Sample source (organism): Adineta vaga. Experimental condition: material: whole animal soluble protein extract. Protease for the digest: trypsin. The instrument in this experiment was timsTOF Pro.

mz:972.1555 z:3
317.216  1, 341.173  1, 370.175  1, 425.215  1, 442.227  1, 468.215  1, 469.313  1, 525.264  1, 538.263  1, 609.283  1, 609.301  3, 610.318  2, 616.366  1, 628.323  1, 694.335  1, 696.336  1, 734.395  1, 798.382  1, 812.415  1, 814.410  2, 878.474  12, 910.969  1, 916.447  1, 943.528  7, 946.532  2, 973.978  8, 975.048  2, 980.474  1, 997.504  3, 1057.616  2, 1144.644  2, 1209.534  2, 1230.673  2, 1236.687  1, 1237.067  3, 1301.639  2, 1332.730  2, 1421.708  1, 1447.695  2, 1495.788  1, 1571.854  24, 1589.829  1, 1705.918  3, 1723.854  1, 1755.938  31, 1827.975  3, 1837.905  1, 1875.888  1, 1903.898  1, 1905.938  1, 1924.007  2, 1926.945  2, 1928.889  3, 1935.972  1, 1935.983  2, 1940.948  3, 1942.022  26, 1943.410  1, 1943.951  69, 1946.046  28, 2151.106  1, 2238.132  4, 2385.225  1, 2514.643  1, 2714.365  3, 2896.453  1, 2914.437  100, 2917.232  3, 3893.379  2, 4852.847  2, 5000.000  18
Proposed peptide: TELEGFSMKADPIMQTYIDKGELAVK
Est. probability: 0.90
Formula: C129H208N30O42S2
Monoisotopic mass: 2913.4504 Da
Mass error: -2.0 ppm
Intensity explained: 27%
Bond coverage: 9 of 25
Order not fixed by the main ion series: T1-G5, M8-A10, P12-I13, M14-Q15, T16-K20, G21-L23, A24-K26
Matched peaks:
2914.437: p
2238.132: y20
1705.918: y15
1209.534: b11
1236.687: y11
616.366: y6
317.216: y3
910.969: y16++
2151.106: y19
1495.788: y13
2385.225: y21